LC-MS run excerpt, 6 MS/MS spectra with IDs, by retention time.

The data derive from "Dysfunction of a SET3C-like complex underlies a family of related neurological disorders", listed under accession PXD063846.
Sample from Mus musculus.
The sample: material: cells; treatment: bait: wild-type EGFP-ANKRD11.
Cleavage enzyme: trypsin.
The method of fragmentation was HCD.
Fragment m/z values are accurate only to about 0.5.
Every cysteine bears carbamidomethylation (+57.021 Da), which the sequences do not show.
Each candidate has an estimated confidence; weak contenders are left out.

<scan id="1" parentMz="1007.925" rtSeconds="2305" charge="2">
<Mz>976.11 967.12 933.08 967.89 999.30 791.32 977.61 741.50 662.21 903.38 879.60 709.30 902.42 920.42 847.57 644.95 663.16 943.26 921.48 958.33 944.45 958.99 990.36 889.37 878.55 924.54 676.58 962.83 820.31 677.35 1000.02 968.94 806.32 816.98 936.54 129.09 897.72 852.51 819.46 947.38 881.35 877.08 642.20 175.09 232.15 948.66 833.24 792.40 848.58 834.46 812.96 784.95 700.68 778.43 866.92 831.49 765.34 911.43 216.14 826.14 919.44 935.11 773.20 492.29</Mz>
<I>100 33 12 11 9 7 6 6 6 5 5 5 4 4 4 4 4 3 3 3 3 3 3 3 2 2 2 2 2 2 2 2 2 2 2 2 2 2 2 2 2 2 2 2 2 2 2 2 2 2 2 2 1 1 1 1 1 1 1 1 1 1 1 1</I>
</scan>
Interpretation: QEFEERM[+15.9949]EEESQSQGR
Confidence: near certain, 99%
Mods: oxidation on M7
Elemental formula: C79H123N25O35S
Explained peaks: y12++ 741.50; y6 662.21; y8-NH3 903.38; y14++ 879.60; y8-H2O 902.42; y8 920.42; y8 isotope 921.48

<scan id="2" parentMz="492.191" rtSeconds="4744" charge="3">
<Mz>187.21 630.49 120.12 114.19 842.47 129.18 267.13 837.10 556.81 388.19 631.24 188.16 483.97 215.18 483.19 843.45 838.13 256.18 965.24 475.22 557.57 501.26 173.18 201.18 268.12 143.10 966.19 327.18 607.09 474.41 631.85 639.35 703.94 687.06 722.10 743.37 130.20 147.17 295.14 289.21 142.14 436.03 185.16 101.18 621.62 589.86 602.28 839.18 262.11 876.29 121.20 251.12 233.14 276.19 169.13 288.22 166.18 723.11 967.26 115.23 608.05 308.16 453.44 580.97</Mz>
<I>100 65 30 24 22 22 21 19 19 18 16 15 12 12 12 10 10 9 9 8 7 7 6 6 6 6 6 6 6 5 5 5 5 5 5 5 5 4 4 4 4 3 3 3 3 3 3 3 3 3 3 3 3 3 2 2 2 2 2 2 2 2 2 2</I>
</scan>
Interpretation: DADGAFTCCTNDK
Confidence: very likely, 90%
Mods: only the fixed ones
Elemental formula: C57H87N17O25S2
Explained peaks: b2 187.21; immonium F 120.12; y1-H2O 129.18; y1 147.17; b6++ 289.21; y2 262.11; b2-H2O 169.13

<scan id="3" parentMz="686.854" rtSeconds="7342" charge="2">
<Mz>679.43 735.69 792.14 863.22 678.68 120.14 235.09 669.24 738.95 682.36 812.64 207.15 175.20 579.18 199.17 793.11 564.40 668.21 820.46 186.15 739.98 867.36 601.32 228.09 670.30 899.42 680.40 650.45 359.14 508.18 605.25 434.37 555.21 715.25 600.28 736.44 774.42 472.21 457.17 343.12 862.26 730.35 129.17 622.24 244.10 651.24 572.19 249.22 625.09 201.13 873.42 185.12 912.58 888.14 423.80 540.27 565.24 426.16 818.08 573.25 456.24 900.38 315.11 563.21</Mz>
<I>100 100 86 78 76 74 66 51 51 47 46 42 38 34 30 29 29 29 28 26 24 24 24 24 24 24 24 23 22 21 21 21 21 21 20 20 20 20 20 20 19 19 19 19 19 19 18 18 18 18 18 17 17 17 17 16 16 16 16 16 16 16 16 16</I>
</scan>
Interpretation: KAPSGCGGGELALR
Confidence: very likely, 90%
Mods: only the fixed ones
Elemental formula: C56H97N19O19S
Explained peaks: prec-NH3++ 678.68; y1 175.20; b6 or y5 601.32; y3 359.14; b8 or y7 715.25; y4 472.21

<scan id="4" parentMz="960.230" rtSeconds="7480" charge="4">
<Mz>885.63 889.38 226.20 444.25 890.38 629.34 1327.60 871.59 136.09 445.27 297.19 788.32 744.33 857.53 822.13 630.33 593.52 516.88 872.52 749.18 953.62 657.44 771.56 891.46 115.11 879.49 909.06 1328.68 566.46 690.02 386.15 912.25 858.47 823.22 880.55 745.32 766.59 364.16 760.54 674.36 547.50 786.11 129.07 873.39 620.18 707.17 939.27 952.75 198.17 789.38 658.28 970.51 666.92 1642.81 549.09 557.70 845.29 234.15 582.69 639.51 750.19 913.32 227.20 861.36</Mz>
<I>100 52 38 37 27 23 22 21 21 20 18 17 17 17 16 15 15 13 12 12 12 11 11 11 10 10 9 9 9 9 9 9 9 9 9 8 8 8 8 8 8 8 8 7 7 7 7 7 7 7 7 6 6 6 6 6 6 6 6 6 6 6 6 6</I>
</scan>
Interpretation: KILCCITPQAPQCYAEYVTYTGSYLLDGKPLSK
Confidence: near certain, 99%
Mods: only the fixed ones
Elemental formula: C172H269N41O52S3
Explained peaks: b7 889.38; y4 444.25; b7 isotope 890.38; y6 629.34; y23++ 1327.60; y16++ 871.59; immonium Y 136.09; b6 788.32; y7 744.33; y8 857.53; y15++ 822.13; b10++ 593.52; y14++ 771.56; y24+++ 909.06; y13++ 690.02; y8 isotope 858.47; y7 isotope 745.32; b13++ 786.11; y1-H2O 129.07; b6 isotope 789.38; y9 970.51; y15 1642.81; b9++ 557.70; y2 234.15; y12++ 639.51; a7 861.36

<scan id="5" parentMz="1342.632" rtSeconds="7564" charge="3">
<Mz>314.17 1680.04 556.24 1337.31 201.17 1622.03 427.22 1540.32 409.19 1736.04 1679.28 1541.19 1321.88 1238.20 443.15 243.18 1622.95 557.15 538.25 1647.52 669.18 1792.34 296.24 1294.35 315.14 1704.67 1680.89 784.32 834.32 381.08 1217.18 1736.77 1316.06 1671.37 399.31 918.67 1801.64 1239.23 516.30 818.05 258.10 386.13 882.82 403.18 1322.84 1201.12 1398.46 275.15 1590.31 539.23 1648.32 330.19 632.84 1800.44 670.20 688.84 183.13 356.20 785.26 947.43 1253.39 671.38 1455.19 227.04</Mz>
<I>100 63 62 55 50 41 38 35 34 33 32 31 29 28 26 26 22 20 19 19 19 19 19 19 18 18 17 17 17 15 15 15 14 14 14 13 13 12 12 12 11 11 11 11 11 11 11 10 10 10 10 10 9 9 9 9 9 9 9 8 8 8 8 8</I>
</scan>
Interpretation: EALIEIDYGDLCEDLKDAQAEEEIKQEM[+15.9949]NTLQQK
Confidence: very likely, 90%
Mods: oxidation on M28
Elemental formula: C169H273N43O66S2
Explained peaks: b3 314.17; b5 556.24; b2 201.17; y27++ 1622.03; b4 427.22; y26++ 1540.32; b4-H2O 409.19; y29++ 1736.04; y28++ 1679.28; y31+++ 1238.20; b5 isotope 557.15; b5-H2O 538.25; b7 784.32; y4 516.30; y13++ 818.05; y2-NH3 258.10; y3-NH3 386.13; y3 403.18; y2 275.15; y30++ 1800.44; y11++ 688.84; b2-H2O 183.13; b7 isotope 785.26; b8 947.43; y21++ 1253.39

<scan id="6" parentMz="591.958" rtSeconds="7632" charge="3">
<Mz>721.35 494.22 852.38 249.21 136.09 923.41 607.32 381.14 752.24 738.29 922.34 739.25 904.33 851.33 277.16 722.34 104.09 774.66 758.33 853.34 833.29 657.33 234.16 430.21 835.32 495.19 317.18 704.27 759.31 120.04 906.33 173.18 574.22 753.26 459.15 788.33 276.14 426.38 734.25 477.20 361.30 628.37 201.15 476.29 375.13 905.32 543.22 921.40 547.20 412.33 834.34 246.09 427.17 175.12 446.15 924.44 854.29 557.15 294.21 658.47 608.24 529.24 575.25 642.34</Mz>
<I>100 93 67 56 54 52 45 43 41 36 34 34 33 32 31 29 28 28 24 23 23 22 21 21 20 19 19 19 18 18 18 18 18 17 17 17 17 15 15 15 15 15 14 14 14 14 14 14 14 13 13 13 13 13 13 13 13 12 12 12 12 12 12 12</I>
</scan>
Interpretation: LYTVCDVAMNIIM[+15.9949]SK
Confidence: near certain, 99%
Mods: oxidation on M13
Elemental formula: C76H128N18O24S3
Explained peaks: y6 721.35; y4 494.22; y7 852.38; a2 249.21; immonium Y 136.09; y8 923.41; y5 607.32; y3 381.14; b6 752.24; b8 922.34; b7 851.33; b2 277.16; y6 isotope 722.34; immonium M 104.09; y7 isotope 853.34; y2 234.16; y4 isotope 495.19; b6 isotope 753.26; b7++ 426.38; b6-H2O 734.25; b4 477.20; y6++ 361.30; y8 isotope 924.44; y5 isotope 608.24